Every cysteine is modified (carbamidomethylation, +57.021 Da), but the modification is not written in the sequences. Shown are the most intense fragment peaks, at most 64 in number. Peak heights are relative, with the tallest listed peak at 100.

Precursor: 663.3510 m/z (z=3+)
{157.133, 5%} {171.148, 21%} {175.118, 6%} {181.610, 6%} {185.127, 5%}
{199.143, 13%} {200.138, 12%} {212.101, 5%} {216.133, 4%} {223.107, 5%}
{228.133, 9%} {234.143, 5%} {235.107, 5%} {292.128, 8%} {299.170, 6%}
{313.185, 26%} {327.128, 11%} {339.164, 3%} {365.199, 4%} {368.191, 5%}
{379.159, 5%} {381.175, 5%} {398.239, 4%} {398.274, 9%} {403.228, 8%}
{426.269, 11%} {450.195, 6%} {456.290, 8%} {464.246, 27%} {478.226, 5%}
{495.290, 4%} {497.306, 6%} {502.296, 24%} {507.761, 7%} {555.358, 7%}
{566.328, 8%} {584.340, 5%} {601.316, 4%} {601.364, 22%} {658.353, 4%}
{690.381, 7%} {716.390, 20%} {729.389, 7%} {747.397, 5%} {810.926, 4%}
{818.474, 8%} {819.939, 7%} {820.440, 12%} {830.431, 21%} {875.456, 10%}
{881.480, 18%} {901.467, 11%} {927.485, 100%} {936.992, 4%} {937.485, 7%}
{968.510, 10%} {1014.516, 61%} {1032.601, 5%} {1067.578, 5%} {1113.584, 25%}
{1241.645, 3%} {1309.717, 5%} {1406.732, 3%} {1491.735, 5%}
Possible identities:
1. VVNIASYQVSPNDVVS(+27.99)IR - 85%
PTMs: formylation on S16; Molecular formula: C87H142N24O29; Mass error: -3.2 ppm; Intensity explained: 76%; Cleavages seen: 15 of 17; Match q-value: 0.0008; Precursor neutral mass: 1987.031 Da
Peak identities:
{157.133, 5%}(internal IA-CO) {171.148, 21%}(a2) {175.118, 6%}(y1) {181.610, 6%}(none) {185.127, 5%}(internal IA)
{199.143, 13%}(b2) {200.138, 12%}(internal NI-CO) {212.101, 5%}(internal PN) {216.133, 4%}(none) {223.107, 5%}(none)
{228.133, 9%}(internal NI) {234.143, 5%}(none) {235.107, 5%}(none) {292.128, 8%}(internal YQ) {299.170, 6%}(internal NIA)
{313.185, 26%}(b3) {327.128, 11%}(internal PND) {339.164, 3%}(none) {365.199, 4%}(none) {368.191, 5%}(none)
{379.159, 5%}(internal SYQ) {381.175, 5%}(none) {398.239, 4%}(internal VNIA) {398.274, 9%}(a4) {403.228, 8%}(y3)
{426.269, 11%}(b4) {450.195, 6%}(internal ASYQ) {456.290, 8%}(none) {464.246, 27%}(y8^2) {478.226, 5%}(internal SYQV)
{495.290, 4%}(none) {497.306, 6%}(b5) {502.296, 24%}(y4) {507.761, 7%}(y9^2) {555.358, 7%}(none)
{566.328, 8%}(b6-H2O) {584.340, 5%}(b6) {601.316, 4%}(none) {601.364, 22%}(y5) {658.353, 4%}(none)
{690.381, 7%}(none) {716.390, 20%}(y6) {729.389, 7%}(b7-H2O) {747.397, 5%}(b7) {810.926, 4%}(none)
{818.474, 8%}(none) {819.939, 7%}(none) {820.440, 12%}(none) {830.431, 21%}(y7) {875.456, 10%}(b8)
{881.480, 18%}(none) {901.467, 11%}(none) {927.485, 100%}(y8) {936.992, 4%}(none) {937.485, 7%}(none)
{968.510, 10%}(none) {1014.516, 61%}(y9) {1032.601, 5%}(none) {1067.578, 5%}(none) {1113.584, 25%}(y10)
{1241.645, 3%}(y11) {1309.717, 5%}(none) {1406.732, 3%}(none) {1491.735, 5%}(y13)

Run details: Protein digestion was performed with trypsin. Instrument used: Orbitrap Fusion Lumos. Fragmentation used: HCD.